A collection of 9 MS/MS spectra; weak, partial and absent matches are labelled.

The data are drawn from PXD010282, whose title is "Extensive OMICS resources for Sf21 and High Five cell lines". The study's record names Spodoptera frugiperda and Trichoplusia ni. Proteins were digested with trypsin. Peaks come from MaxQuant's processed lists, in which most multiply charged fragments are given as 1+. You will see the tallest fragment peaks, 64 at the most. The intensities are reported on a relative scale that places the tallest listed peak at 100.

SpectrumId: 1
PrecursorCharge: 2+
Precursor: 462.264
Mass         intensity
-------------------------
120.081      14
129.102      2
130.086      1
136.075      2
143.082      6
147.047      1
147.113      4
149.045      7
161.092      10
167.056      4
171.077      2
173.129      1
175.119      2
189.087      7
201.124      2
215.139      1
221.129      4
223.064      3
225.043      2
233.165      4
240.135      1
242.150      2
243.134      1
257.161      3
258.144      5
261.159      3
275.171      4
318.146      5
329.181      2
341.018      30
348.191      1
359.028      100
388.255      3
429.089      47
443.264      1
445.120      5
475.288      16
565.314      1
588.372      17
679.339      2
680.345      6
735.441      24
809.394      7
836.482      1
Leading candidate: STFLSLQK (secure, 99%)
Chemical formula: C42H70N10O13; Theoretical neutral mass: 922.5124 Da; Intensity explained: 33%; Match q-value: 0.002
Explained peaks:
120.08 → imm F
129.10 → y1-H2O
130.09 → y1-NH3
147.11 → y1
161.09 → a2
171.08 → b2-H2O
189.09 → b2
257.16 → y2-H2O
258.14 → y2-NH3
275.17 → y2
318.15 → b3-H2O
329.18 → internal SLQ
348.19 → internal FLS
388.26 → y3
475.29 → y4
588.37 → y5
735.44 → y6
836.48 → y7

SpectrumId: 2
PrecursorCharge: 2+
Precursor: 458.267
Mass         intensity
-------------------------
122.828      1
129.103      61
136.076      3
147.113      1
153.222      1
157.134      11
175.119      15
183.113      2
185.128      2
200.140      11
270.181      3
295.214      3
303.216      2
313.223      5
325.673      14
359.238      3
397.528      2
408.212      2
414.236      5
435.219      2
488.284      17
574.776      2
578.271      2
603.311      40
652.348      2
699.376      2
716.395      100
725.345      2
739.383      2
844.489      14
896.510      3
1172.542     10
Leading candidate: AKLDEALR (probable, 95%)
Chemical formula: C39H70N12O13; Theoretical neutral mass: 914.5185 Da; Intensity explained: 66%; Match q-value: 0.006
Explained peaks:
157.13 → internal AL-CO
175.12 → y1
183.11 → b2-NH3
185.13 → internal AL
200.14 → b2
295.21 → b3-H2O
313.22 → b3
359.24 → y3
414.24 → y7-NH3²⁺
488.28 → y4
603.31 → y5
716.40 → y6
844.49 → y7

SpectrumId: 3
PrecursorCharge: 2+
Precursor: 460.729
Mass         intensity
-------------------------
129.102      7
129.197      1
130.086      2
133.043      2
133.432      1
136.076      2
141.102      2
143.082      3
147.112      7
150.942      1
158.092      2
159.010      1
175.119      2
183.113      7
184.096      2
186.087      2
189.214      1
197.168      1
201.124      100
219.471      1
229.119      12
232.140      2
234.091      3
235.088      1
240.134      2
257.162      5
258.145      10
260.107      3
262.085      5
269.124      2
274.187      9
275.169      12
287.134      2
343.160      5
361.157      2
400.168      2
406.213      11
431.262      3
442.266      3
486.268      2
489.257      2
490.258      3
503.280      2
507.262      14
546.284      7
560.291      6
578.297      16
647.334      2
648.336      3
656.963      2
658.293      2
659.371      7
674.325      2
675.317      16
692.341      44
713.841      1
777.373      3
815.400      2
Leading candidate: DLNATMQK (probable, 95%)
Chemical formula: C37H65N11O14S; Theoretical neutral mass: 919.4433 Da; Intensity explained: 75%; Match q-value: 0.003
Explained peaks:
129.10 → y1-H2O
130.09 → y1-NH3
147.11 → y1
158.09 → internal NA-CO
186.09 → internal NA
201.12 → a2
229.12 → b2
257.16 → y2-H2O
258.15 → y2-NH3
260.11 → internal MQ
269.12 → internal NAT-H2O
275.17 → y2
287.13 → internal NAT
343.16 → b3
361.16 → internal TMQ
406.21 → y3
489.26 → y4-H2O
507.26 → y4
560.29 → y5-H2O
578.30 → y5
674.33 → y6-H2O
675.32 → y6-NH3
692.34 → y6

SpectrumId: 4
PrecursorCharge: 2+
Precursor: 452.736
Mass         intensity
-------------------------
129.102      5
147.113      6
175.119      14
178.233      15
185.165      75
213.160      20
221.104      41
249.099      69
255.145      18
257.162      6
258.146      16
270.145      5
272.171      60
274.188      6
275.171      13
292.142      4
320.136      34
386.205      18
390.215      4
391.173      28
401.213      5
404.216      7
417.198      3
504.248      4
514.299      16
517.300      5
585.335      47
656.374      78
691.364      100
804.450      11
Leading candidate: (-17.03)-QHLAEAPR (outside chance, 20%); or (-17.03)-QHALEAPR (outside chance, 15%)
Explained peaks (first sequence):
175.12 → y1
221.10 → a2
249.10 → b2
255.15 → y2-NH3
272.17 → y2
656.37 → y6

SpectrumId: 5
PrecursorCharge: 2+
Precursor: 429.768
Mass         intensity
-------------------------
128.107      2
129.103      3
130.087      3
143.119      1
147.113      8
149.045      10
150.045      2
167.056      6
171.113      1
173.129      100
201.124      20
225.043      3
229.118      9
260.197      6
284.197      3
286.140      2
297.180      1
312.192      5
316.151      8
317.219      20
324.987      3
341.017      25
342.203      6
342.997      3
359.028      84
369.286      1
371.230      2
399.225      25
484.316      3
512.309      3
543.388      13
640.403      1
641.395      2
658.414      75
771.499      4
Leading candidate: SLDILGIK (probable, 90%)
Chemical formula: C39H71N9O12; Theoretical neutral mass: 857.5222 Da; Intensity explained: 66%; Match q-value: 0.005; From protein: Probable arginine--tRNA ligase, cytoplasmic (LOC113497820, A0A7E5VYG1); Position in protein: 671-678
Explained peaks:
129.10 → y1-H2O
130.09 → y1-NH3
143.12 → internal LG-CO
147.11 → y1
171.11 → internal LG
173.13 → a2
201.12 → b2
229.12 → internal LD
260.20 → y2
284.20 → internal ILG
316.15 → b3
317.22 → y3
342.20 → internal LDI
399.23 → internal DILG
543.39 → y5
640.40 → y6-H2O
658.41 → y6
771.50 → y7

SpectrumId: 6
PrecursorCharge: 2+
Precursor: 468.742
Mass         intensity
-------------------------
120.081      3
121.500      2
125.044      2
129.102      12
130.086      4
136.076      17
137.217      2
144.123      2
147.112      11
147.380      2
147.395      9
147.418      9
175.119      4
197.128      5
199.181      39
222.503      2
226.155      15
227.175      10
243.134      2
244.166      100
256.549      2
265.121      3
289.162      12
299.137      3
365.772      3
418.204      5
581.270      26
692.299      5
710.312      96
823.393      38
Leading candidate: IIEYENR (secure, 98%)
Chemical formula: C41H65N11O14; Theoretical neutral mass: 935.4712 Da; Intensity explained: 57%; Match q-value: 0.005
Explained peaks:
136.08 → imm Y
175.12 → y1
199.18 → a2
227.18 → b2
243.13 → internal IE
289.16 → y2
418.20 → y3
581.27 → y4
692.30 → y5-H2O
710.31 → y5
823.39 → y6

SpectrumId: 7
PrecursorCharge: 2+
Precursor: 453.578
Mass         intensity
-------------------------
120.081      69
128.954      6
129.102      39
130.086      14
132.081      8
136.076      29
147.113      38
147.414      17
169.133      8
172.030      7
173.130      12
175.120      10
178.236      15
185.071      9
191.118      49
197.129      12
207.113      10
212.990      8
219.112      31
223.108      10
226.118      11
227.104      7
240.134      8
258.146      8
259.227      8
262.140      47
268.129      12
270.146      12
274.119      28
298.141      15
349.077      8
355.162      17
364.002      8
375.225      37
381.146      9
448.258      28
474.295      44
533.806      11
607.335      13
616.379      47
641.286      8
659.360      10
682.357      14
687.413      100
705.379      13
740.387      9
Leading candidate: unidentified

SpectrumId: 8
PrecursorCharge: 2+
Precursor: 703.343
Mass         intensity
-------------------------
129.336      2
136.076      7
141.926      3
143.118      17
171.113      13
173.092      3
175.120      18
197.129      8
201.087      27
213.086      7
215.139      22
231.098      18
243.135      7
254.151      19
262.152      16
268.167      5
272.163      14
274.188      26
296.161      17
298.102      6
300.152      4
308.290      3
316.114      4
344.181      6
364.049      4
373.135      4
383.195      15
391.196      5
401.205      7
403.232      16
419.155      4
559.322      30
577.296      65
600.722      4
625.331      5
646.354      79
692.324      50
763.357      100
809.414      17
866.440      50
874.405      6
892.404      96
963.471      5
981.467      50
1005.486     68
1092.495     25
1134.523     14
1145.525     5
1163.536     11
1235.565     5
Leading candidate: no peptide assigned

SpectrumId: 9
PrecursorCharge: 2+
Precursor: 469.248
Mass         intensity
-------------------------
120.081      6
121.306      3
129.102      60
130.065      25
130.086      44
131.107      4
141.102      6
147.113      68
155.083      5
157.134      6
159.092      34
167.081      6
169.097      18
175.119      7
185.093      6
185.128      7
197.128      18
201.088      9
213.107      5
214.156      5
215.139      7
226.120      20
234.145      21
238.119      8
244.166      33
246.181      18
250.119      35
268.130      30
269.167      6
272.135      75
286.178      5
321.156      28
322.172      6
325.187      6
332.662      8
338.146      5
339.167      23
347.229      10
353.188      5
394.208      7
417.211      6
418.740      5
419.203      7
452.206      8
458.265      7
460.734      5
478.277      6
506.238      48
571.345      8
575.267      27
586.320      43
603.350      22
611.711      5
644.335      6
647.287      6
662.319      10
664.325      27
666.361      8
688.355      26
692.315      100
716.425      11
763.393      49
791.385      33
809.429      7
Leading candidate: unassigned